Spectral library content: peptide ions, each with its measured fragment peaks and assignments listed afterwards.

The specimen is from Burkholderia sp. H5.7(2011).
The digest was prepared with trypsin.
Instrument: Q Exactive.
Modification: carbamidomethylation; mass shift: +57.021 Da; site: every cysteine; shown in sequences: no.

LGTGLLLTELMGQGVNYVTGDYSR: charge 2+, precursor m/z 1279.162
301.186	76	?
303.695	206	?
414.271	200	a5
424.253	126	b5-H2O
425.213	295	y3
442.267	288	b5
510.335	84	?
527.357	240	a6
537.342	350	b6-H2O
555.350	209	b6
597.262	275	y5
638.384	84	?
640.438	91	?
643.323	78	?
650.425	111	b7-H2O
698.315	552	y6
767.427	75	?
797.371	111	y7
880.513	273	b9-H2O
898.519	99	b9
960.437	87	y8
993.587	100	b10-H2O
1011.571	95	?
1074.483	385	y9
1230.575	538	y11
1358.639	88	y12
1415.648	999	y13
1546.706	458	y14
1659.773	308	y15
1788.800	199	y16
1889.857	290	y17
2002.944	205	y18
Posterior probability: 99%